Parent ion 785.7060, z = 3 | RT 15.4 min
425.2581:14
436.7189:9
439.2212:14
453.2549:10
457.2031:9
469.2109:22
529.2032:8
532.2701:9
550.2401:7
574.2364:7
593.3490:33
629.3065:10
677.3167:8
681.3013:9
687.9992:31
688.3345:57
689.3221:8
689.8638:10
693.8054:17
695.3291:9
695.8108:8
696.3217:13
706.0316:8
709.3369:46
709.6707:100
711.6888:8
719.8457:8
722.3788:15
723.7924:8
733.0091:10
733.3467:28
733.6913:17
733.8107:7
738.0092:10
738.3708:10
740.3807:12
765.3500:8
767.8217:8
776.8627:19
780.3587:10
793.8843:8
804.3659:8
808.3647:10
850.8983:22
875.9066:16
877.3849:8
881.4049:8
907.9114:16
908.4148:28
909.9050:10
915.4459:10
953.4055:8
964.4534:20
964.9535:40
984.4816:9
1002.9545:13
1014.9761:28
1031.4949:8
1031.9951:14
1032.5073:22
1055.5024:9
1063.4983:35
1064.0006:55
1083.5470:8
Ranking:
1. ASAPTLDDEEKYSAHM[Oxidation]PAHLR (90%)
PTMs: oxidation on M16
Chemical formula: C100H155N29O35S
Calculated monoisotopic mass: 2354.0961 Da
Error: +0.0 ppm
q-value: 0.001
From protein: Marginal zone B- and B1-cell-specific protein (Mzb1, Q9D8I1)
Taxon: Mus musculus
Neutral mass: 2354.096 Da
Specificity: one end was not made by the enzyme
Residues the ladder does not order: A1-S2, D7-A14, P17-A18, H19-R21
Peak annotations:
* 709.6707 = y18 3+ isotope
* 1064.0006 = y18 2+ isotope
* 709.3369 = y18 3+
* 964.9535 = y16 2+ isotope
* 1063.4983 = y18 2+
* 593.3490 = y5
* 1014.9761 = y17 2+
* 908.4148 = y15 2+ isotope
* 964.4534 = y16 2+
* 875.9066 = y15-CH4SO 2+
* 907.9114 = y15 2+
* 439.2212 = y7 2+
* 1031.9951 = y18-CH4SO 2+ isotope
* 425.2581 = y3
* 740.3807 = y6
* 808.3647 = b15 2+
* 733.0091 = y19 3+
* 695.8108 = b13-NH3 2+
* 719.8457 = y12-NH3 2+
* 1031.4949 = y18-CH4SO 2+

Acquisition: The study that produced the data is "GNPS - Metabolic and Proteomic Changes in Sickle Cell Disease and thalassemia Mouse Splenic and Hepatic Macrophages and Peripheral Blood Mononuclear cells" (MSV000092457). Taxonomy: Mus musculus. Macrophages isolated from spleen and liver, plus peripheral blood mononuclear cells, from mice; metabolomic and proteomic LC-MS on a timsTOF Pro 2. Sample details: material: spleen macrophages; health: beta-thalassemia; genotype: Hbbth3/+ (heterozygous beta1/beta2 globin deletion). Enzyme used for proteolysis: trypsin. Note that the instrument was timsTOF Pro 2.